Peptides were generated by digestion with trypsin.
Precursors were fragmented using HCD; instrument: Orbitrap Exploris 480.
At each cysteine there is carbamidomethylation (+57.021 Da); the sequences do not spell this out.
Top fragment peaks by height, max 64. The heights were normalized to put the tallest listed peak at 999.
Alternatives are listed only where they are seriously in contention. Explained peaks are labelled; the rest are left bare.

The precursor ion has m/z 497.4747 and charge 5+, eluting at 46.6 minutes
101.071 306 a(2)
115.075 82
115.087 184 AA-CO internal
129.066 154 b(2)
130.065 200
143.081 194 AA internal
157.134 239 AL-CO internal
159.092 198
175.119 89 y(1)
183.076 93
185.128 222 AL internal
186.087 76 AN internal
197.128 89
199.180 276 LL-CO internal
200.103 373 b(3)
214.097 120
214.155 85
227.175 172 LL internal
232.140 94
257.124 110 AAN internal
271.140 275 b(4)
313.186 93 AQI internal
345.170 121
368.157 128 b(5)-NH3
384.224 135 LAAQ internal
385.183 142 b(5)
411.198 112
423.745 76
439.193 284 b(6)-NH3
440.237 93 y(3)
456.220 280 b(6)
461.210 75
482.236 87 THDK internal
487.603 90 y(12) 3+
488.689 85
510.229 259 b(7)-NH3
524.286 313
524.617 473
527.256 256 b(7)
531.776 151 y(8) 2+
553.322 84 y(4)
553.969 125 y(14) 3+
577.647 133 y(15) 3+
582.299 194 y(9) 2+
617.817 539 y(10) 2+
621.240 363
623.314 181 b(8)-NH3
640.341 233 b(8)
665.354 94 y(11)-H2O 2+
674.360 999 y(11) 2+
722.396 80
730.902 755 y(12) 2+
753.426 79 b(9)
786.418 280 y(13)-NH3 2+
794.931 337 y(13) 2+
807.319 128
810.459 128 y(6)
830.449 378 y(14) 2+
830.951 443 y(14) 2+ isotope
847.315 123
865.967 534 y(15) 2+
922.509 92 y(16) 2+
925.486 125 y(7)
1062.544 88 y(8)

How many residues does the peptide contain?
Its length is 24 residues.

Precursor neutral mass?
The neutral mass is 2482.337 Da, from (m/z − 1.00728) × 5.

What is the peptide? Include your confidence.
* AGAANAALLAAQILATHDKELHQR	99%

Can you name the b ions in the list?
b2, b3, b4, b5, b6, b7, b8 and b9.

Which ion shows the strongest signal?
m/z 674.360 is identified as y(11) 2+, representing the last 11 residues (LATHDKELHQR), charge 2+.